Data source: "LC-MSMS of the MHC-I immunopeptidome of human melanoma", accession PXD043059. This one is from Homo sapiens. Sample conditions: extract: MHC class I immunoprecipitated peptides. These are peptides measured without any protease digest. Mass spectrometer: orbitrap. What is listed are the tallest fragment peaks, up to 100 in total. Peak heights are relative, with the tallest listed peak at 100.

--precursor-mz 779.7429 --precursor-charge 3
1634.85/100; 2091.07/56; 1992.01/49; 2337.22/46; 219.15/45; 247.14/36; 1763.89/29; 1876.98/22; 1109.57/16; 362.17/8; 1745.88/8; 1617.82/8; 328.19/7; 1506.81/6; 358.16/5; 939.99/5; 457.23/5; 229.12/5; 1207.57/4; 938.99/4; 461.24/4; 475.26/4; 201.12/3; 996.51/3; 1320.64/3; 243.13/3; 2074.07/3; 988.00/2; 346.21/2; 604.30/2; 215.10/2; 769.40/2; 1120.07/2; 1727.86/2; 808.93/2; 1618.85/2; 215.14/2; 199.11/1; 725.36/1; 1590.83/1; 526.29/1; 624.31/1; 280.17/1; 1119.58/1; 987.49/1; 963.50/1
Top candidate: VFVDLEPTVIDEVRTGTYRQ
Estimated probability: 99%
Modified residues: none; Formula: C104H165N27O34; Calculated monoisotopic mass: 2336.2012 Da; Explained intensity: 95%; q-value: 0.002; Residues whose order the peaks leave open: T8-D11, E12-R14, G16-Q20
Interpreted peaks: [(199.11, "internal PT"), (201.12, "internal TV"), (215.10, "internal VD"), (215.14, "internal LE-CO"), (219.15, "a2"), (229.12, "internal DL"), (243.13, "internal LE"), (247.14, "b2"), (328.19, "internal VDL"), (346.21, "b3"), (358.16, "internal DLE"), (362.17, "internal FVD"), (457.23, "internal VDLE"), (461.24, "b4"), (475.26, "internal FVDL"), (526.29, "internal PTVID"), (624.31, "y5"), (725.36, "y6"), (769.40, "y13 2+"), (808.93, "y14-H2O 2+"), (938.99, "y16 2+"), (963.50, "y8-NH3"), (988.00, "y17-NH3 2+"), (996.51, "y17 2+"), (1109.57, "y9"), (1119.58, "y19 2+"), (1207.57, "y10-NH3"), (1617.82, "y14-NH3"), (1634.85, "y14"), (1745.88, "y15-H2O"), (1763.89, "y15"), (1876.98, "y16"), (1992.01, "y17"), (2074.07, "y18-NH3"), (2091.07, "y18"), (2337.22, "p")]